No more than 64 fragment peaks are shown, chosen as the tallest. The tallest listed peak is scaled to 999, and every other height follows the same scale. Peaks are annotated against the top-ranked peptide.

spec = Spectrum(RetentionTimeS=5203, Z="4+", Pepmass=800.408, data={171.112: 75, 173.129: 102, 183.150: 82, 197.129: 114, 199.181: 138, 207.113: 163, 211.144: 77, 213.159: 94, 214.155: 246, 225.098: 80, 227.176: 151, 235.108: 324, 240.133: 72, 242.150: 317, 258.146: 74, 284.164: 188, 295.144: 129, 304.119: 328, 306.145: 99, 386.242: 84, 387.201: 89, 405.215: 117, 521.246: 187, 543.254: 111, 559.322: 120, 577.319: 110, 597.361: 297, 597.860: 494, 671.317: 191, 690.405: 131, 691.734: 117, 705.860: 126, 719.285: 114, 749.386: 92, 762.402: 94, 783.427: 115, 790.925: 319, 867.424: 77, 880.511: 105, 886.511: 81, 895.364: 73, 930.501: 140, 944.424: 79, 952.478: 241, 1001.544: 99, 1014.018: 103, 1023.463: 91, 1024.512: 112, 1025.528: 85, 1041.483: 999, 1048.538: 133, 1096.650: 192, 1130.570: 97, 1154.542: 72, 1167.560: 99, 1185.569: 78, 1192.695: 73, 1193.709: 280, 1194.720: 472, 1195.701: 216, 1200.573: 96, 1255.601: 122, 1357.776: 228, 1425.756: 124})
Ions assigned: 944.424: y8, 1041.483: y9 +P, 521.246: y9²⁺, 225.098: b2 +SH, 719.285: b6, 1200.573: b11, 705.860: b13²⁺ +PL, 762.402: b14²⁺ +L, 1014.018: b19-H2O²⁺
Putative peptide: SHQDNHPLASLPLLGYSLTIPSESEDIHK, good
Molecular formula: C141H220N38O47; Monoisotopic mass: 3197.5993 Da; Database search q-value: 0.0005; Organism: Bos taurus; Observed mass: 3197.603 Da; Order not fixed by the main ion series: S1-H2, Q3-H6, P7-L11, P12-L13, G15-I20, S22-K29

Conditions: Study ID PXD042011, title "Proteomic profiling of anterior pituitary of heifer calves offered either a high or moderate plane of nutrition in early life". The analysed material came from Bos taurus. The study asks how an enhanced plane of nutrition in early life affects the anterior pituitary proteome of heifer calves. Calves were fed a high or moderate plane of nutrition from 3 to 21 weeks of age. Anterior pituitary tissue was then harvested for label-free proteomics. The sample: material: anterior pituitary; time: 21 weeks of age. Cleaved with trypsin. How were the spectra acquired? On Q Exactive HF, using HCD.